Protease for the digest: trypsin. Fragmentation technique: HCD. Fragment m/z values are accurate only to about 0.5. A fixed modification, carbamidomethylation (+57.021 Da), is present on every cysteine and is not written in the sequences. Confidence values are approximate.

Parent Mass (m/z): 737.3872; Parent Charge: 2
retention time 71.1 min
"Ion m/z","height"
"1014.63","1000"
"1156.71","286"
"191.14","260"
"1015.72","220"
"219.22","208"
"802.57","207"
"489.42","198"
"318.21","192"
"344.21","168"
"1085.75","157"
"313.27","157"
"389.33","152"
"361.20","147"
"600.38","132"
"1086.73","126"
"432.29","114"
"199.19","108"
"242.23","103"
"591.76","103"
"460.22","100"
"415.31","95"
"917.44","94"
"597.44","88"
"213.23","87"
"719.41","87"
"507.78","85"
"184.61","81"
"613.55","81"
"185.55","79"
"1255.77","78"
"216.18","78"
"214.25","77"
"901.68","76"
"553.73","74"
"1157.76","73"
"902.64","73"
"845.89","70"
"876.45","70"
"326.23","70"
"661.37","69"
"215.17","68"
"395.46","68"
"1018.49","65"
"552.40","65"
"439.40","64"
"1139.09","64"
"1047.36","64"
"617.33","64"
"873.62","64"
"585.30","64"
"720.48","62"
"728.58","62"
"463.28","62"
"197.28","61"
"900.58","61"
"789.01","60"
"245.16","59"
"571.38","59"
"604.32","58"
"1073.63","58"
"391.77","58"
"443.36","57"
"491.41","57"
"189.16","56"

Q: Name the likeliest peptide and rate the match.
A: AFVAAPDGVQELTR
Probability: 98%

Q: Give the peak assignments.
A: y7 (802.57); y8 (917.44); y9 (1014.63); y9++ (507.78); y10 (1085.75); y11 (1156.71); y12 (1255.77); b2 (219.22); b3 (318.21); b5 (460.22); y8-NH3 (900.58); b5-NH3 (443.36); a2 (191.14); a5 (432.29); b4 or y3 (389.33); y9 isotope (1015.72); y10 isotope (1086.73); y11 isotope (1157.76)